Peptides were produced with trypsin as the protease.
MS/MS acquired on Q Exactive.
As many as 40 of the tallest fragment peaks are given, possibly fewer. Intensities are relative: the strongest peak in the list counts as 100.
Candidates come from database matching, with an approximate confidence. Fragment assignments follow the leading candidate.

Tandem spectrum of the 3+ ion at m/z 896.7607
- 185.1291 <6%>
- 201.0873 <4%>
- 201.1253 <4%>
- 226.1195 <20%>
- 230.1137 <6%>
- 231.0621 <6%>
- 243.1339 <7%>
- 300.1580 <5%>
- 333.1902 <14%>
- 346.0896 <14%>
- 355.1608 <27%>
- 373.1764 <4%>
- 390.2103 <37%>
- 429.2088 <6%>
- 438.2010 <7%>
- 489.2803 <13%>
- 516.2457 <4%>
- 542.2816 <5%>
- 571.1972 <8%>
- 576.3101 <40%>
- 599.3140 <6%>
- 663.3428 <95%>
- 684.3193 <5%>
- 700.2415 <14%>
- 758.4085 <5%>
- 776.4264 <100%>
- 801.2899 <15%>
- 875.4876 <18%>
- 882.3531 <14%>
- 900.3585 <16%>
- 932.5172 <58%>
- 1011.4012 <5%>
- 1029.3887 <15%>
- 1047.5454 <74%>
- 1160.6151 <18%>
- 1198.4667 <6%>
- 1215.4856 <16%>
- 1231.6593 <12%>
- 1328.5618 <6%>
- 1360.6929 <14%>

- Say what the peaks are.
  185.13 is AL internal, 201.09 is EA internal, 201.13 is TV internal, 226.12 is PQ internal, 231.06 is b2, 243.13 is LE internal, 300.16 is ALD internal, 333.19 is y3, 346.09 is b3, 355.16 is PQE internal, 373.18 is y4-NH3, 390.21 is y4, 489.28 is y5, 516.25 is TVEW internal, 571.20 is b5, 576.31 is y6, 663.34 is y7, 684.32 is PQETVE internal, 700.24 is b6, 758.41 is y8-H2O, 776.43 is y8, 801.29 is b7, 875.49 is y9, 882.35 is b8-H2O, 900.36 is b8, 932.52 is y10, 1011.40 is b9-H2O, 1029.39 is b9, 1047.55 is y11, 1160.62 is y12, 1198.47 is b10-NH3, 1215.49 is b10, 1231.66 is y13, 1328.56 is b11, 1360.69 is y14

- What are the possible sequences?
  DDDPQETVEWLEALDGVISSVGTGR
Probability correct: 0.99

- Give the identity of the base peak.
  m/z 776.4264 is y8: the last 8 residues (ISSVGTGR), charge 1+.

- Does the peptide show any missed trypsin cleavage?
  The peptide contains none.

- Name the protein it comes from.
  Pyruvate dehydrogenase E1 component (aceE, A0ABD4EAK7, Burkholderia ubonensis), residues 17 to 41 (not unique: other genes encoding it, 1).